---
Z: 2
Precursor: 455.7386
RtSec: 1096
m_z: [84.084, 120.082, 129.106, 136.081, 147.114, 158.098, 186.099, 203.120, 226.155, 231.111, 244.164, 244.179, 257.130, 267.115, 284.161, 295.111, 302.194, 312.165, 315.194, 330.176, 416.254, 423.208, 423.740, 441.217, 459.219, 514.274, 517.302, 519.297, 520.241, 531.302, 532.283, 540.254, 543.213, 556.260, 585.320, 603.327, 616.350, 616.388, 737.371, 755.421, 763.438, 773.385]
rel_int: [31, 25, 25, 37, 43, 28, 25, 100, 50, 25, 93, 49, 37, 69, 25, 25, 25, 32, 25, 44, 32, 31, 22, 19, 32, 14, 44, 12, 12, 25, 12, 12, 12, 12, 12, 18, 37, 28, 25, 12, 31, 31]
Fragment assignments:
147.114 y1
244.164 y2
416.254 y4
517.302 y5
763.438 y7
295.111 b2
226.155 y2-18
532.283 b5-64
267.115 a2
423.740 prec-64^2+
120.082 immonium F
Match: M[+15.9949]FVTTAPK, secure
Elemental formula: C41H67N9O12S
Calculated mass: 909.4630 Da
Mass error: -0.4 ppm
Intensity explained: 34%
Backbone bonds with an ion: 6 of 7
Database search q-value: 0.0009
Protein: Fumarate reductase flavoprotein subunit (frdA, O06913)
Position in protein: 88-95
Neutral mass: 909.463 Da
Residues the ladder does not order: T5-A6

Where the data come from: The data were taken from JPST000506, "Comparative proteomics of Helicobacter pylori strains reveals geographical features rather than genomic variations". The sample: organism: Helicobacter pylori. Peptides were generated by digestion with trypsin.